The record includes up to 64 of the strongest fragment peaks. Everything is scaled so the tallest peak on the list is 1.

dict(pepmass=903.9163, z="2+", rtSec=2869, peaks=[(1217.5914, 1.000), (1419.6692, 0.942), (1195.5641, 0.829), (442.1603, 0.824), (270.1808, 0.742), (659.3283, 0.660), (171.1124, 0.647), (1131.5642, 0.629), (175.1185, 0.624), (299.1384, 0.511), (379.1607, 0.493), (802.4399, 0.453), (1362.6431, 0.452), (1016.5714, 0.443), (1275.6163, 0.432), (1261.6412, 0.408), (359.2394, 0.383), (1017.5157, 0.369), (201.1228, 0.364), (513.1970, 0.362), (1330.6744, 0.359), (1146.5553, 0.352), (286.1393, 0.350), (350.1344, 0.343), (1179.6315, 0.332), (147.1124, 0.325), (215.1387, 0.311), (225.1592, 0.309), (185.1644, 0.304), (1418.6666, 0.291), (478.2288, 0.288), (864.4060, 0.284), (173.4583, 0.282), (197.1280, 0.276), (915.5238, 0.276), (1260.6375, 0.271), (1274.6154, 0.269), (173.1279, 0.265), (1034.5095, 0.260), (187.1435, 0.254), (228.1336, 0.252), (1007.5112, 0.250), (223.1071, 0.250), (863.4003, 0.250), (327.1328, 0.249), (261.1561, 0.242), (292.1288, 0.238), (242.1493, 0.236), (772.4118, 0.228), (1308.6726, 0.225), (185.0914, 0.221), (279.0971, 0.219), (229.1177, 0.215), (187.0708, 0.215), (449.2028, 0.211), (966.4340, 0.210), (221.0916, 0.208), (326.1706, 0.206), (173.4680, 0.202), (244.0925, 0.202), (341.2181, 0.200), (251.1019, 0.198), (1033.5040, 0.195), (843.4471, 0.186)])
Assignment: YYDAVPEVAVEYM(ox)NK (probable, 90%)
Molecular formula: C82H119N17O27S | Theoretical neutral mass: 1805.8182 Da | Error: -0.1 ppm | Matched intensity: 18% | Precursor neutral mass: 1805.818 Da | Residues whose order the peaks leave open: P6-M13
Peak assignments: 147.1124 y1, 261.1561 y2, 299.1384 a2, 327.1328 b2, 442.1603 b3, 513.1970 b4, 1034.5095 y9-CH4SO, 1131.5642 y10-CH4SO, 1195.5641 y10
Further peaks fit a co-eluting peptide: SYQVIAESSALPAVC(cam)GR [z=2] - 175.1185 y1, 251.1019 b2, 379.1607 b3, 478.2288 b4, 659.3283 y6, 772.4118 y7, 843.4471 y8, 1017.5157 y10, 1146.5553 y11, 1217.5914 y12, 1330.6744 y13

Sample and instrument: Protease used: trypsin. Which instrument and fragmentation? Orbitrap Fusion and HCD.